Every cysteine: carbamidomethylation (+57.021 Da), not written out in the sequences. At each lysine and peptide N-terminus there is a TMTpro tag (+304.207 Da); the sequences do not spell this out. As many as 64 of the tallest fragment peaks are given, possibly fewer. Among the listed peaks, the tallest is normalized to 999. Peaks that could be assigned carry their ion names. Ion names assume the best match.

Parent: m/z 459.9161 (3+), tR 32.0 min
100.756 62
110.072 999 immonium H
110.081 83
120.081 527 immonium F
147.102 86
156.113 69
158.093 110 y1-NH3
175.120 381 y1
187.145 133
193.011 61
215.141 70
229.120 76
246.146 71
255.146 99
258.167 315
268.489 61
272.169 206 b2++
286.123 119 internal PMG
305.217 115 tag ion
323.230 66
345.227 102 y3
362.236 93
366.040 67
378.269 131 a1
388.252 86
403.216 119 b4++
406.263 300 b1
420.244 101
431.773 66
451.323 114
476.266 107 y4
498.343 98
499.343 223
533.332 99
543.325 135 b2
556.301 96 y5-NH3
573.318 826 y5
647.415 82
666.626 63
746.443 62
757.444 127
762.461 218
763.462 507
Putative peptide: THFDPMGIR (confidence 0.98)
Modifications: only the fixed ones
Chemical formula: C55[13C]7H97N15[15N]2O16S
Explained intensity: 57%
Species: Mus musculus

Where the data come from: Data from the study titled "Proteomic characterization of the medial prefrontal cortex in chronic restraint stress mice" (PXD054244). The origin of the sample is Mus musculus. Sample details: material: medial prefrontal cortex. Protein cleavage by trypsin. For these measurements the instrument was Orbitrap Fusion Lumos.